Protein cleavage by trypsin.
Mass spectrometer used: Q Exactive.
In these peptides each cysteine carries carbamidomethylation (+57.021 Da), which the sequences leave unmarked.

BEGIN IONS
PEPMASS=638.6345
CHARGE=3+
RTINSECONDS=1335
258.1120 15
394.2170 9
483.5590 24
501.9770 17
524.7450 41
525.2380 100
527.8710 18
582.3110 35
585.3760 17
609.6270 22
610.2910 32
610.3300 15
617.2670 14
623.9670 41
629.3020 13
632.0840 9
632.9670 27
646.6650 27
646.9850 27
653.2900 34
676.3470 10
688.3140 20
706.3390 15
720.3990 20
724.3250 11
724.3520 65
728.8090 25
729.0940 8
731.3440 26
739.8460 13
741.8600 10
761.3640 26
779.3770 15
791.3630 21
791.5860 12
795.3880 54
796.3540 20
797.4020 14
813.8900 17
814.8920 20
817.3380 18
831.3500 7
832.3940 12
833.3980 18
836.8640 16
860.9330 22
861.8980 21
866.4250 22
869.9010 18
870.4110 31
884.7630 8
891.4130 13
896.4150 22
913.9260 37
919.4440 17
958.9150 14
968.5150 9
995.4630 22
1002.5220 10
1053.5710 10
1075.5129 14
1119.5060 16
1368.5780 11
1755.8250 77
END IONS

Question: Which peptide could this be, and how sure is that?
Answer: SAEFRAEQEAADN[Deamidated]AYLK (high, 95%)

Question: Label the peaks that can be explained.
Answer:
724.3520	y(6)
795.3880	y(7) +A
866.4250	y(8) +A
995.4630	y(9) +E
813.8900	y(14)++
1755.8250	y(15) +E
913.9260	y(16)++ +A
609.6270	y(16)+++
791.3630	b(7)
919.4440	b(8) +Q
524.7450	b(9)++ +E
1119.5060	b(10) +A
653.2900	b(12)++ +AD
706.3390	y(6)-H2O
731.3440	y(13)-H2O++
869.9010	y(15)-NH3++
632.9670	prec-NH3+++